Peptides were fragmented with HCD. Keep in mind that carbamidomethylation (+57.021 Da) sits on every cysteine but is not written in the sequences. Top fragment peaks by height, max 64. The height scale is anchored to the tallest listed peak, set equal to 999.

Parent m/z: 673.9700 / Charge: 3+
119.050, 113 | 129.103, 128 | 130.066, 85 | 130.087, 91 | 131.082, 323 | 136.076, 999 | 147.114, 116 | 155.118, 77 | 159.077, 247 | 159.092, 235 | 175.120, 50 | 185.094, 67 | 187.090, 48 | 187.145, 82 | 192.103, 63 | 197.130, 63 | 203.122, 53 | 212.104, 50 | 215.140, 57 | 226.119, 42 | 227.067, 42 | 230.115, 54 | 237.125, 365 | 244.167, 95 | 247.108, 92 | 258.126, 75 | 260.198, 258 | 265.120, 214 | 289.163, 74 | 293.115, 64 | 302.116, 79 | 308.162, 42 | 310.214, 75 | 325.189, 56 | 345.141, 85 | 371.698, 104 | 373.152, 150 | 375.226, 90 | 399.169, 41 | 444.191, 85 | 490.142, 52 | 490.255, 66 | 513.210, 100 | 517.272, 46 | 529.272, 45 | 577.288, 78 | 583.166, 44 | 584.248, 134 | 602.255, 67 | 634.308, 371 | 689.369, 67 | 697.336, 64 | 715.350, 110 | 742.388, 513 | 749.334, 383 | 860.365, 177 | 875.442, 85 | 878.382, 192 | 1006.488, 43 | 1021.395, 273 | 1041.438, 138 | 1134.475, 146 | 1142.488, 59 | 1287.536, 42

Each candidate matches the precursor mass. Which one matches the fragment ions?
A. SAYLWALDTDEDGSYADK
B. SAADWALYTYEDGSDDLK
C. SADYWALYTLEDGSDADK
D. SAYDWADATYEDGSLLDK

B fits best. Matched fragment ions of the b and y series: 2 for A, 15 for B, 2 for C and 3 for D.

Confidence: high
Ion assignments: 136.076 is imm(Y) | 749.334 is y7 | 634.308 is y6 | 237.125 is int. YT-CO | 131.082 is a2 | 260.198 is y2 | 159.077 is b2 | 159.092 is imm(W) | 265.120 is int. YT | 878.382 is y8 | 860.365 is y8-H2O | 373.152 is int. ADW | 1041.438 is y9 | 584.248 is b6-H2O | 129.103 is y1-H2O | 147.114 is y1 | 715.350 is b7 | 513.210 is b5-H2O | 247.108 is int. YT-H2O | 130.087 is y1-NH3 | 375.226 is y3 | 345.141 is b4 | 444.191 is int. AADW | 302.116 is int. DW | 577.288 is y5 | 258.126 is int. WA | 602.255 is b6 | 490.255 is y4 | 697.336 is b7-H2O | 293.115 is int. YE | 1142.488 is y10 | 230.115 is b3 | 212.104 is b3-H2O | 1287.536 is y11-H2O